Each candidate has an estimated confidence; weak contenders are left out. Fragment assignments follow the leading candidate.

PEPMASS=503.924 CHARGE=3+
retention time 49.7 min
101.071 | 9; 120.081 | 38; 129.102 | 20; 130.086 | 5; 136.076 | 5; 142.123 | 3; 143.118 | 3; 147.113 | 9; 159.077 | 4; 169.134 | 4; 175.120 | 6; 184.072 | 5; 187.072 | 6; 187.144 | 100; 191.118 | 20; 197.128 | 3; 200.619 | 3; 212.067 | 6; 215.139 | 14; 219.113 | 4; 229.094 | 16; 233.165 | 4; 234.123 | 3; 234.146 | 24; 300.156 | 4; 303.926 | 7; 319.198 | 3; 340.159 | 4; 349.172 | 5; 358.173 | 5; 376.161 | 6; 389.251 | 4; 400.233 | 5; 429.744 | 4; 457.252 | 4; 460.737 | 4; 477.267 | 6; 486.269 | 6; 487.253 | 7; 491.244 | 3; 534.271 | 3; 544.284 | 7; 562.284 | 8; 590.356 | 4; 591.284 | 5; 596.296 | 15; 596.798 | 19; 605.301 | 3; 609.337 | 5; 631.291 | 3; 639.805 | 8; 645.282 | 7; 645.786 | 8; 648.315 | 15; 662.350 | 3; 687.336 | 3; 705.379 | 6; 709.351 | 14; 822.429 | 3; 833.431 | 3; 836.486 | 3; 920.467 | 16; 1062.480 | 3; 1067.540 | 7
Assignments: 147.113 y1 +K | 234.146 y2 +S | 349.172 y3 +D | 477.267 y4 +K | 590.356 y5 +I | 705.379 y6 +D | 833.431 y7 +Q | 920.467 y8 +S | 460.737 y8++ | 1067.540 y9 +F | 534.271 y9++ | 648.315 y11++ +NN | 215.139 b2 +TI | 129.102 y1-H2O | 130.086 y1-NH3 | 639.805 y11-NH3++ | 197.128 b2-H2O | 187.144 a2 | 229.094 internal-NN | 376.161 internal-NNF | 101.071 imm(Q) | 120.081 imm(F)
Possible sequences:
1) TINNFSQDIKDSK [0.99]
PTMs: none
Intensity explained: 57%
Bond coverage: 10 of 12
Source protein: Plastin-1 (Pls1, Q3V0K9)
Residues: 287-299
Organism: Mus musculus
Order taken from the database: T1-I2

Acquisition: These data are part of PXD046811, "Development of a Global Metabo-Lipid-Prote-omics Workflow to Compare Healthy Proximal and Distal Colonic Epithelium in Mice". The sample was sourced from Mus musculus. Experimental condition: genotype: wild type; health: healthy. Proteins were proteolysed with trypsin. Fragmentation: HCD; instrument: Q Exactive HF-X.